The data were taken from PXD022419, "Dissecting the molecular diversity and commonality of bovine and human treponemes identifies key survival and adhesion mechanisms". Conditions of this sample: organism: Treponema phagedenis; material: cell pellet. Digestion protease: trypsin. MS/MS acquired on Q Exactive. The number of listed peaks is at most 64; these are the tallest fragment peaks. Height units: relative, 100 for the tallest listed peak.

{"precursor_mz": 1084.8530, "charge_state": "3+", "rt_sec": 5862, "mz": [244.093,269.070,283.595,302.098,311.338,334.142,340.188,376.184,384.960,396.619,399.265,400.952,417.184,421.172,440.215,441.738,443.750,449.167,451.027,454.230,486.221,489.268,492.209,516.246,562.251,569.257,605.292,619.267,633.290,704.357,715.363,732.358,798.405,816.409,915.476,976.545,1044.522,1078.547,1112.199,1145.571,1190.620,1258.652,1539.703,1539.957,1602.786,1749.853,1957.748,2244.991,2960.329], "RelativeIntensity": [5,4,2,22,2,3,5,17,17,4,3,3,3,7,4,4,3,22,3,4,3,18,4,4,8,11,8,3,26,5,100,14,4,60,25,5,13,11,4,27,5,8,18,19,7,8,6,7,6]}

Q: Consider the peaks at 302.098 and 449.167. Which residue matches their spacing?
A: They sit 147.069 apart, and that matches phenylalanine (F) (residue mass 147.068).

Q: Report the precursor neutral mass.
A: In daltons, 3251.537, from (m/z − 1.00728) × 3.

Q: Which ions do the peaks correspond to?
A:
- y3, 376.18
- y4, 489.27
- y6, 715.36
- y7, 816.41
- y8, 915.48
- y9, 1044.52
- y10, 1145.57
- y11, 1258.65
- y14, 1602.79
- y15, 1749.85
- b3, 302.10
- b4, 449.17
- b5, 562.25
- b6, 633.29
- b7, 732.36
- y7-H2O, 798.41
- a4, 421.17
- a6, 605.29
- NE internal, 244.09
- ADF internal, 334.14
- PEL internal, 340.19
- PELN internal, 454.23
- FTNE internal, 492.21
- PELND internal, 569.26

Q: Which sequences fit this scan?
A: N(+0.98)ADFIAVGEDIANTAFTNELTEVTPELNDK - 95%

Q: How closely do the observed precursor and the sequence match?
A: A theoretical m/z of 1084.8525 puts the error at +0.4 ppm.

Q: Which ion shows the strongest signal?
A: The peak at m/z 715.363 comes from y6, that is, the last 6 residues (PELNDK), charge 1+.

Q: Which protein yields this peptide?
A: Elongation factor Ts (tsf, A0A0B7GS02, Treponema phagedenis), residues 85 to 114.